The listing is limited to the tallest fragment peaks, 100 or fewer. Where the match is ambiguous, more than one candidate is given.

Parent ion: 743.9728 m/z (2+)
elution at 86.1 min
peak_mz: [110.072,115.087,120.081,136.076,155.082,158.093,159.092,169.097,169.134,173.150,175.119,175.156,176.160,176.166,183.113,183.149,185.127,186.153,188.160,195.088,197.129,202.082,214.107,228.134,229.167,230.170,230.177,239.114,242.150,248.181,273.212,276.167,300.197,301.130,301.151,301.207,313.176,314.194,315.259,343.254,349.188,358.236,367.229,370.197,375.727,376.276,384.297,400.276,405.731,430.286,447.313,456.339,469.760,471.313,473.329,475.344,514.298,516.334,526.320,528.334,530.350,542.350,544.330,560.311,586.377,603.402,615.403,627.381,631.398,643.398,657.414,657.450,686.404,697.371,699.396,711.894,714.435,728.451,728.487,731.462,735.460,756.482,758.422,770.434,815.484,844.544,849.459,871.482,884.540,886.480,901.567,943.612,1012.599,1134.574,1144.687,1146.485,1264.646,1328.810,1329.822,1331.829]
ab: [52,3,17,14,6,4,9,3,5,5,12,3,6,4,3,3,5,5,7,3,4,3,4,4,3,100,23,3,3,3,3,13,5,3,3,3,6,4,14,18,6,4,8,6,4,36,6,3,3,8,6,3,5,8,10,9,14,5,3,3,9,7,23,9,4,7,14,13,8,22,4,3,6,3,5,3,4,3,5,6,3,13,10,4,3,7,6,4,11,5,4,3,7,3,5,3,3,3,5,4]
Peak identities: 376.276 = y1 +K[TMT6plex], 475.344 = y2 +V, 603.402 = y3 +Q, 731.462 = y4 +Q, 844.544 = y5 +L, 943.612 = y6 +V, 1144.687 = y8 +SN, 343.254 = b1 +[TMT6plex]-L, 430.286 = b2 +S, 544.330 = b3 +N, 643.398 = b4 +V, 756.482 = b5 +L, 884.540 = b6 +Q, 1012.599 = b7 +Q, 586.377 = y3-17, 714.435 = y4-17, 526.320 = b3-18, 315.259 = a1, 516.334 = a3, 615.403 = a4, 728.487 = a5, 735.460 = parent-17(2+), 301.151 = int SNV, 230.170 = intact tag
Best candidate: [TMT6plex]-LSNVLQQVK[TMT6plex] 99%
Mods: a TMT 6/10/11-plex tag on the N-terminus and a TMT 6/10/11-plex tag on K9; Formula: C61[13C]8H121N15[15N]2O18; Calculated mass: 1485.9285 Da; Cleavages seen: 8 of 8; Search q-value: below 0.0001; From protein: Apolipoprotein B-100 (APOB, P04114); Location: 2377-2385

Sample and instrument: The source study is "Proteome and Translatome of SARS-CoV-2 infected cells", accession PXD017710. In terms of species, the sample is from Homo sapiens. Methanol/chloroform precipitation, urea lysis, LysC/trypsin digestion, C18 SepPak desalting, TMT labelling, pooling, high-pH reversed-phase fractionation (8 fractions); Q Exactive HF. Peptides were generated by digestion with trypsin. Which instrument and fragmentation? Q Exactive HF and HCD.